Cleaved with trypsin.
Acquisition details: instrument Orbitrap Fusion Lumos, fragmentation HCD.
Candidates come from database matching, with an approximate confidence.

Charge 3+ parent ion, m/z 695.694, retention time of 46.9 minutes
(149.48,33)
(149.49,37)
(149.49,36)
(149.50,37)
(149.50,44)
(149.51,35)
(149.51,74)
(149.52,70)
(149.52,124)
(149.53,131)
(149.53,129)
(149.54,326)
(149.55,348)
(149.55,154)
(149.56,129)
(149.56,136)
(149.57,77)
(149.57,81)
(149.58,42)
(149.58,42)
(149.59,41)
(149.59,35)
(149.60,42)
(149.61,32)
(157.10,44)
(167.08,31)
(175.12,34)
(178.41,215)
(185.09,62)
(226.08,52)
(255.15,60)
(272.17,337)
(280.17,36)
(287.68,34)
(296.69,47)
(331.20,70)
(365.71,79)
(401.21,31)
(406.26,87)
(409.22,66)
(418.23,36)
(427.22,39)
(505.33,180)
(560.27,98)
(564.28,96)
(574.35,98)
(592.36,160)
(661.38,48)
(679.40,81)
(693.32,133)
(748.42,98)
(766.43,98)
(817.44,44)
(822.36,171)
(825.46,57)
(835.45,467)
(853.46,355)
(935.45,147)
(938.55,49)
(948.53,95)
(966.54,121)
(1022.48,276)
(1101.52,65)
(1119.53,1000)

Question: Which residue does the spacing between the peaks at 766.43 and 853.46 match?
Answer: The peaks are 87.03 apart, matching serine (S) with residue mass 87.03.

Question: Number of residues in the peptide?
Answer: 16 amino acid residues.

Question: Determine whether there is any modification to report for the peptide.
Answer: Yes, the peptide carries a TMTpro tag on the N-terminus.

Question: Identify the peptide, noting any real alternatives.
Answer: (+304.21)-TVSSSSLPSLEEYEPR
Assignment confidence: 99%

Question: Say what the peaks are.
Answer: y9 1119.53, b6-18 835.45, b6 853.46, y2 272.17, y8 1022.48, b2 505.33, y6 822.36, b3 592.36, y7 935.45, y5 693.32, b7 966.54, b5-18 748.42, b3-18 574.35, b5 766.43, y9(2+) 560.27, y4 564.28, b7-18 948.53, b1 406.26, b4 679.40, y9-18 1101.52, internal-PS 185.09, y2-17 255.15, a6 825.46, a7 938.55, b4-18 661.38, internal-PS-28 157.10, internal-PSLE 427.22, y1 175.12, y3 401.21, internal-PS-18 167.08

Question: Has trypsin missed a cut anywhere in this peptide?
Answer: Missed sites: 0.

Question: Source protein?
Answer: Probable helicase with zinc finger domain (HELZ, P42694), residues 1736 to 1751.